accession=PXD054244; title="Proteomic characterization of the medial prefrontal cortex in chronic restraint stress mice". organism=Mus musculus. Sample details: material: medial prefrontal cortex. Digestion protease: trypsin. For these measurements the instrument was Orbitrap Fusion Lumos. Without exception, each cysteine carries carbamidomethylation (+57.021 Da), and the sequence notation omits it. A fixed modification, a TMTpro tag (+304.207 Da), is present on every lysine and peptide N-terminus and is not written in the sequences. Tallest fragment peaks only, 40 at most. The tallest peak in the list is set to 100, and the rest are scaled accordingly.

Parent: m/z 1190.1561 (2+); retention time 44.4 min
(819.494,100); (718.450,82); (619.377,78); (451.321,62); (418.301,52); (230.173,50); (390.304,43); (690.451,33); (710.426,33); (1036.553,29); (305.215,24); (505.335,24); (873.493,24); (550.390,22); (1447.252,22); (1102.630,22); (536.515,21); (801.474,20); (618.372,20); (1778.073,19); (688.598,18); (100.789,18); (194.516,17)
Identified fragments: 451.321 [y1] | 550.390 [y2] | 710.426 [y3] | 873.493 [y4] | 1036.553 [y5] | 418.301 [b1] | 505.335 [b2] | 619.377 [b3] | 718.450 [b4] | 819.494 [b5] | 1102.630 [b8] | 801.474 [b5-H2O] | 390.304 [a1] | 690.451 [a4] | 305.215 [intact tag]
Likeliest peptide: ISNVTPADAGIYYCVK 0.99
Modified residues: only the fixed ones
Chemical formula: C95[13C]14H173N21[15N]4O31S
Monoisotopic mass: 2378.2801 Da
Mass error: +7.4 ppm
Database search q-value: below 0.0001
Measured neutral mass: 2378.298 Da